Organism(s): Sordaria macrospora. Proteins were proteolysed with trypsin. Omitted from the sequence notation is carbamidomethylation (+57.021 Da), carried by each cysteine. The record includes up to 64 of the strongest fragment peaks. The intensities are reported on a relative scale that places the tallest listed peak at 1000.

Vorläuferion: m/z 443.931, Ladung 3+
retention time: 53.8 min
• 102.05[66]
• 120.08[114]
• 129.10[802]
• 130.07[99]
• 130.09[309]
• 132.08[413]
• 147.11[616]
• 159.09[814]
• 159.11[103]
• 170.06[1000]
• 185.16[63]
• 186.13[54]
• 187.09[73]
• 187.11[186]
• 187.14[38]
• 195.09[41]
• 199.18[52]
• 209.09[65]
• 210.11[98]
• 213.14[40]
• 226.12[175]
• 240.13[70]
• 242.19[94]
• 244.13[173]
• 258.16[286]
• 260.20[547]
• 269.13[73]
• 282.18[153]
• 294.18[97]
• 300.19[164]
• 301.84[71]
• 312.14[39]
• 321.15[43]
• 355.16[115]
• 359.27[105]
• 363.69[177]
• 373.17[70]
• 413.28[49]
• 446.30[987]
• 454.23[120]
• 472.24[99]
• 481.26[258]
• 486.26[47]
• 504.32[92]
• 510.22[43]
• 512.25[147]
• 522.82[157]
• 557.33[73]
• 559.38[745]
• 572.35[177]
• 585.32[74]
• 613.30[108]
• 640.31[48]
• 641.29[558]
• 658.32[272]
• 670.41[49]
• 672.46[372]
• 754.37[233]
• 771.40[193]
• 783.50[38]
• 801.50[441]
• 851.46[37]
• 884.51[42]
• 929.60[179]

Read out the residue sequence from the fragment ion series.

The precursor ion at m/z 443.931 carries charge 3+, so its neutral mass is 1328.771 Da.

Stepping through the y ions from the C-terminus, beginning from water plus a proton (19.018):
y1 147.11: +128.09 = K
y2 260.20: +113.09 = L/I
y3 359.27: +99.07 = V
y4 446.30: +87.03 = S
y5 559.38: +113.08 = L/I
y6 672.46: +113.08 = L/I
y7 801.50: +129.04 = E
y8 929.60: +128.10 = K
Taking the last y ion from MH+ leaves 400.18 = unidentified residues

From a start of one proton (1.007), the b ions read from the N-terminal end:
b ion 658.32: +657.31 = unidentified residues
b ion 771.40: +113.08 = L/I

From these steps alone: {400.18}KELLSVLK. Read L as L or I.

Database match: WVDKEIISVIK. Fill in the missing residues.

400.18 = WVD (calculated 400.175)
Peptide mass: 1328.770 Da (calculated).

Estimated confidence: 99%
Fragment annotation:
immonium E: 102.05
y1-H2O: 129.10
y1-NH3: 130.09
y1: 147.11
immonium W: 159.09
int SV-CO: 159.11
int SV: 187.11
y2-H2O: 242.19
int DK: 244.13
a2: 258.16
y2: 260.20
int ISV-H2O: 282.18
int ISV: 300.19
b5-NH3 2+: 321.15
int DKE-H2O: 355.16
y3: 359.27
int DKE: 373.17
int IISV: 413.28
y4: 446.30
int VDKE: 472.24
int DKEI: 486.26
b4-NH3: 512.25
y9 2+: 522.82
y5: 559.38
y10 2+: 572.35
b5-H2O: 640.31
b5-NH3: 641.29
b5: 658.32
y6: 672.46
b6-NH3: 754.37
b6: 771.40
y7-H2O: 783.50
y7: 801.50
y8: 929.60